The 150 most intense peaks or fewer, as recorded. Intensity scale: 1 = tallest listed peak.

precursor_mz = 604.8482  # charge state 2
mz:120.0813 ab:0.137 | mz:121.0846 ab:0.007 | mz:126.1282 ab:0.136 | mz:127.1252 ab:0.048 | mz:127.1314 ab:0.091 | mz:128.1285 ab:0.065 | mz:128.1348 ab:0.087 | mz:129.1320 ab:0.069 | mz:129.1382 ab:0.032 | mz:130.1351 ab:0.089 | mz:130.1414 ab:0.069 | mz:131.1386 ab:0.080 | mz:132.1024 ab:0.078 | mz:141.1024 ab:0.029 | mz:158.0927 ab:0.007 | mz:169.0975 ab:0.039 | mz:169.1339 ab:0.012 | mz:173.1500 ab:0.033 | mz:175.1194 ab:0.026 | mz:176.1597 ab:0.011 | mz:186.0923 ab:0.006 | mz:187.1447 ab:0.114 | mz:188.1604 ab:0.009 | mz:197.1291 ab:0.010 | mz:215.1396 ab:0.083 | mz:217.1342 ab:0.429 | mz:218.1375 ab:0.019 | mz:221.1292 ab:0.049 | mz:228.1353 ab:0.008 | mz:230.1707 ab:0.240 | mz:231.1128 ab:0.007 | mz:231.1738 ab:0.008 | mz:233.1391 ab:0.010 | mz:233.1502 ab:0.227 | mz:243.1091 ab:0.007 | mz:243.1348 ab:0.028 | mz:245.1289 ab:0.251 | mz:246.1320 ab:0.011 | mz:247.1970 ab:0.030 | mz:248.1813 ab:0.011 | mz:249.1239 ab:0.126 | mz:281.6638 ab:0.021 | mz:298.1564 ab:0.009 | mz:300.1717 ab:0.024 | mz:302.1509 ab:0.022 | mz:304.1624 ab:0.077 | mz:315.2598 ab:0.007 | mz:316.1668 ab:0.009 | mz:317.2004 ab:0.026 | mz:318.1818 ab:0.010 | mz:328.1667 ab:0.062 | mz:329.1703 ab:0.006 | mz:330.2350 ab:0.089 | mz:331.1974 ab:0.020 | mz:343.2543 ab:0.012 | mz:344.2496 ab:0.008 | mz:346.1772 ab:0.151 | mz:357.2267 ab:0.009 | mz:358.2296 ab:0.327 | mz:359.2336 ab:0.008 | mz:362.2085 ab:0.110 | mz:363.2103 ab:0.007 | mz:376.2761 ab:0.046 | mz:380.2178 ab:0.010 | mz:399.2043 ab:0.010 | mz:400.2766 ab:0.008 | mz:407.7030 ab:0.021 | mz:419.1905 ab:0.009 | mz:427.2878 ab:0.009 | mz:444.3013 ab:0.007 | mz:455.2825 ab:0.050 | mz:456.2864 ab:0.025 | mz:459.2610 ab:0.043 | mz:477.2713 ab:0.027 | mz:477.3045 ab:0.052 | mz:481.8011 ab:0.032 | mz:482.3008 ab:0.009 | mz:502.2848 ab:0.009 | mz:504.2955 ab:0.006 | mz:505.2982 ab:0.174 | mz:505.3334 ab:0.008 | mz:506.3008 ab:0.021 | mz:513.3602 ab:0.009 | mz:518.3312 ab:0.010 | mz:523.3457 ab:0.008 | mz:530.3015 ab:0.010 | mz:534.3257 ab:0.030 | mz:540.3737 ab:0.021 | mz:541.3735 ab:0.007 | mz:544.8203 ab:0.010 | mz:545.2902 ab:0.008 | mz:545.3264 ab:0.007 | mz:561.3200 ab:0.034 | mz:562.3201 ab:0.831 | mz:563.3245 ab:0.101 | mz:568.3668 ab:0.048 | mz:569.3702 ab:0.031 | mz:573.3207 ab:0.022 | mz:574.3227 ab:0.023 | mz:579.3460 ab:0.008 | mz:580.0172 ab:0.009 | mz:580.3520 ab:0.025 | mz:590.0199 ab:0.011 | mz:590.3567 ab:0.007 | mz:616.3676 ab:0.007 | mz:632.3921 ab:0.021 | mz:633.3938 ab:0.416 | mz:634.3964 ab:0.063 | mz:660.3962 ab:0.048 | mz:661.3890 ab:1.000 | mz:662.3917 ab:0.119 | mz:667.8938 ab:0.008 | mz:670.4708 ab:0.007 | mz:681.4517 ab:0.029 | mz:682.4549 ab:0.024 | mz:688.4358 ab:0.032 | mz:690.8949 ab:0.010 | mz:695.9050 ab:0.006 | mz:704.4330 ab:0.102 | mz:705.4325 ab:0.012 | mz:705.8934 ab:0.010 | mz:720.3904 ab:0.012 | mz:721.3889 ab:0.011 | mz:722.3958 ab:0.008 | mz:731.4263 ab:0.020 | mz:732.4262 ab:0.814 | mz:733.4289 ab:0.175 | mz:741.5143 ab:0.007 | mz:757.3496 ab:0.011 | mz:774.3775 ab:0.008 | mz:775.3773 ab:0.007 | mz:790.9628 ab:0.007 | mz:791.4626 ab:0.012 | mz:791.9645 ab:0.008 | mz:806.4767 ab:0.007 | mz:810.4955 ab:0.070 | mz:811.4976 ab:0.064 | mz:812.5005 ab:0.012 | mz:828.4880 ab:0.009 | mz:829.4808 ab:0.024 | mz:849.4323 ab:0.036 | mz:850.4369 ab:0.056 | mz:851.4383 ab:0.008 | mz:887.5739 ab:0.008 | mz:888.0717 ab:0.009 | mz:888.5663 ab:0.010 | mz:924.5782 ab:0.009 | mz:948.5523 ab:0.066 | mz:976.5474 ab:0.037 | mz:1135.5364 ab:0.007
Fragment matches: y1 +I 132.1024, y2 +T 233.1502, y3 +F 380.2178, y4 +P 477.2713, b1 +(tmt)-Q 358.2296, b2 +F 505.2982, b3 +G 562.3201, b4 +V 661.3890, b5 +A 732.4262, b6 +P 829.4808, b7 +F 976.5474, y2-H2O 215.1396, y3-H2O 362.2085, y4-H2O 459.2610, y5-H2O 530.3015, b3-NH3 545.2902, a1 330.2350, a2 477.3045, a3 534.3257, a4 633.3938, a5 704.4330, a7 948.5523, internal AP-CO 141.1024, internal AP 169.0975, internal PF-CO 217.1342, internal FT-CO 221.1292, internal GVA 228.1353, internal FT-H2O 231.1128, internal PF 245.1289, internal FT 249.1239, internal APF 316.1668, internal PFT-H2O 328.1667, internal PFT 346.1772, immonium F 120.0813, tag ion 230.1707, tag reporter 126.1282, tag reporter 127.1252, tag reporter 127.1314, tag reporter 128.1285, tag reporter 128.1348, tag reporter 129.1320, tag reporter 129.1382, tag reporter 130.1351, tag reporter 130.1414, tag reporter 131.1386, immonium F 13C 121.0846, internal PF-CO 13C 218.1375, tag ion 13C 231.1738, internal PF 13C 246.1320, internal PFT-H2O 13C 329.1703, b1 13C 359.2336, y3-H2O 13C 363.2103, b2 13C 506.3008, b3 13C 563.3245, a4 13C 634.3964, b4 13C 662.3917, a5 13C 705.4325, b5 13C 733.4289
Peptide candidates:
#1 (tmt)-QFGVAPFTI (99%)
Modifications: a TMT 6/10/11-plex tag on the N-terminus
Calculated monoisotopic mass: 1207.6804 Da
Precursor error: +1.2 ppm
Explained intensity: 81%
Cleavages seen: 8 of 8
Measured neutral mass: 1207.682 Da
Specificity: one end was not made by the enzyme
Order not shown by the fragments: none

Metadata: The sample originates from Homo sapiens. Recorded for this sample: material: lung tissue; clinical group: never-smoker lung adenocarcinoma without EGFR or ALK alteration; extract: tryptic peptides, high-pH reversed-phase fraction, global proteome; fraction: 17. Cleavage enzyme: trypsin. Acquired on Q Exactive with HCD.